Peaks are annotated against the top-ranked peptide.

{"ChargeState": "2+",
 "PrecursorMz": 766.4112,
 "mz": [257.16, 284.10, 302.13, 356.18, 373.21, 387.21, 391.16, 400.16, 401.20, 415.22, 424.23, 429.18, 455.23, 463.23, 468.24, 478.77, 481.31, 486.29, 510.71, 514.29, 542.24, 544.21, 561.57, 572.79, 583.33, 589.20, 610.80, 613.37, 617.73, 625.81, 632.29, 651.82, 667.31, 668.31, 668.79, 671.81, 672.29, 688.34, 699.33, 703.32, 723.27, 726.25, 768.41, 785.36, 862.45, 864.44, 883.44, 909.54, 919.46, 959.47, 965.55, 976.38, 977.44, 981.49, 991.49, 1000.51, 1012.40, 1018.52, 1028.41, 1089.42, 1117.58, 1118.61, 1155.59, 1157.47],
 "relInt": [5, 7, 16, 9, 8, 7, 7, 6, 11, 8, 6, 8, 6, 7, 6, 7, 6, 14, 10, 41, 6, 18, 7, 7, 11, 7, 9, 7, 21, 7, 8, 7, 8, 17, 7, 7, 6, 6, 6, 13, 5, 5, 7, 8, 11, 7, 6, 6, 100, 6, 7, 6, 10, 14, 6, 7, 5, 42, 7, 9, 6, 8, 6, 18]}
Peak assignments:
  862.45 y10
  919.46 y11 +G
  1018.52 y12 +V
  302.13 b3 +SDV
  415.22 b4 +I
  514.29 b5 +V
  1000.51 y12-H2O
Peptide: SDVIVVGGGISGMAAAK 0.90
PTMs: none; Precursor mass error: +0.2 ppm; From protein: Amine oxidase [flavin-containing] B (Maob, Q8BW75); Position in protein: 5-21; Observed mass: 1530.808 Da; Order not fixed by the main ion series: S1-V3, G8-K17

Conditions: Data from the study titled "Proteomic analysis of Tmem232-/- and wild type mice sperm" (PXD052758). Organism: Mus musculus. The sample: material: sperm from caudal epididymis; time: 8 weeks old; multiplexed genotypes: Tmem232 knockout and wild type. The protein sample was treated with trypsin for digestion. Instrument | timsTOF Pro. These are deconvoluted peaks, so an ion of higher charge, the precursor included, can appear at its 1+ m/z.